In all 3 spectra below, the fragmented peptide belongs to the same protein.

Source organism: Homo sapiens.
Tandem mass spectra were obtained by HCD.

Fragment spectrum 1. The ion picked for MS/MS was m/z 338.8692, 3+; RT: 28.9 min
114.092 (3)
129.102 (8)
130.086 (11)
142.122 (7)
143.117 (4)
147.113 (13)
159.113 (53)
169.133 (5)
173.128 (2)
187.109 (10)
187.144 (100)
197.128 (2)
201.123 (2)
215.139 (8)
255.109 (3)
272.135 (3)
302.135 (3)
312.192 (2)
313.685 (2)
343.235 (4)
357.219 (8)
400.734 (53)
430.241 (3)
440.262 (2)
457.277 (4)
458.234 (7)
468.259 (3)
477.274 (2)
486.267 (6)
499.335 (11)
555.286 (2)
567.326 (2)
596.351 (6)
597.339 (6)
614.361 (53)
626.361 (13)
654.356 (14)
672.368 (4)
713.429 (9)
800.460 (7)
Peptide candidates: {"TISVDRPVK": "99%"}
What each peak is:
- y(1), 147.113
- y(3), 343.235
- y(4), 499.335
- y(5), 614.361
- y(6), 713.429
- y(6)^2+, 357.219
- y(7), 800.460
- y(7)^2+, 400.734
- y(8)^2+, 457.277
- b(2), 215.139
- b(6), 672.368
- y(1)-H2O, 129.102
- y(1)-NH3, 130.086
- y(5)-H2O, 596.351
- y(5)-NH3, 597.339
- b(2)-H2O, 197.128
- b(6)-H2O, 654.356
- a(2), 187.144
- internal SV-CO, 159.113
- internal IS-CO, 173.128
- internal SV, 187.109
- internal IS, 201.123
- internal DR, 272.135
- internal SVD, 302.135
- internal SVDR, 458.234
- internal VDRP, 468.259

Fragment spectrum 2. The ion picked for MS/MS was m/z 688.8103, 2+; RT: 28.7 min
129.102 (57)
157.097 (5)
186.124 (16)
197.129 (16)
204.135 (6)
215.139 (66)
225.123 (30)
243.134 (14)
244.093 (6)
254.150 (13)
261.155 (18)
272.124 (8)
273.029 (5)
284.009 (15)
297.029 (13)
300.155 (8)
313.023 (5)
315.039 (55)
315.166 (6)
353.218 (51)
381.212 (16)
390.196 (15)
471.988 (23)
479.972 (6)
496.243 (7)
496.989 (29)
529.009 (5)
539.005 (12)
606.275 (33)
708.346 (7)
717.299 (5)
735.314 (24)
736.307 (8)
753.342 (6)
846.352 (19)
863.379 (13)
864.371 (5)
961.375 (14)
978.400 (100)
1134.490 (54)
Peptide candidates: {"ELGVDQESEEGKG": "99%"}
What each peak is:
- y(2), 204.135
- y(3), 261.155
- y(4), 390.196
- y(6), 606.275
- y(7), 735.314
- y(8), 863.379
- y(9), 978.400
- y(11), 1134.490
- b(2), 243.134
- b(3), 300.155
- y(2)-H2O, 186.124
- y(7)-H2O, 717.299
- y(8)-NH3, 846.352
- y(9)-NH3, 961.375
- b(2)-H2O, 225.123
- b(4)-H2O, 381.212
- b(5)-H2O, 496.243
- b(7)-H2O, 753.342
- a(2), 215.139
- internal GV-CO, 129.102
- internal GV, 157.097
- internal DQ, 244.093
- internal GVD, 272.124
- internal EGK, 315.166

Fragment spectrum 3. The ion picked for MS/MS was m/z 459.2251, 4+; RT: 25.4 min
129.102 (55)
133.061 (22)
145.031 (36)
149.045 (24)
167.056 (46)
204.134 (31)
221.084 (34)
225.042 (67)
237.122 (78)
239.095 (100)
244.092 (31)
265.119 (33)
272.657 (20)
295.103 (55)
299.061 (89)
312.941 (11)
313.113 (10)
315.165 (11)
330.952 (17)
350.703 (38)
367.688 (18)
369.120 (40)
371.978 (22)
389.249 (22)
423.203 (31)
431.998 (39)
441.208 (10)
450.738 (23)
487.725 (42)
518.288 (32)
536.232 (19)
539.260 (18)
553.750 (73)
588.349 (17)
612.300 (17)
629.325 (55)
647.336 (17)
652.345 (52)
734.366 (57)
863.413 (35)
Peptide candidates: {"SNKELGVDQESEEGKGK": "99%"}
What each peak is:
- y(2), 204.134
- y(4), 389.249
- y(5), 518.288
- y(6), 647.336
- y(7), 734.366
- y(7)^2+, 367.688
- y(8), 863.413
- y(10)^2+, 553.750
- b(6), 629.325
- b(6)^2+, 315.165
- y(1)-H2O, 129.102
- y(8)-H2O^2+, 423.203
- y(9)-NH3^2+, 487.725
- b(4)-H2O, 441.208
- b(6)-NH3, 612.300

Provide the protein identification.
Calpain-3 (CAPN3, P20807).

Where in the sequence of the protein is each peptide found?
TISVDRPVK (587-595), SNKELGVDQESEEGKGK (611-627), ELGVDQESEEGKG (614-626).

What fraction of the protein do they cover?
Of the 821 residues in the protein, the peptides cover 26, or 3%.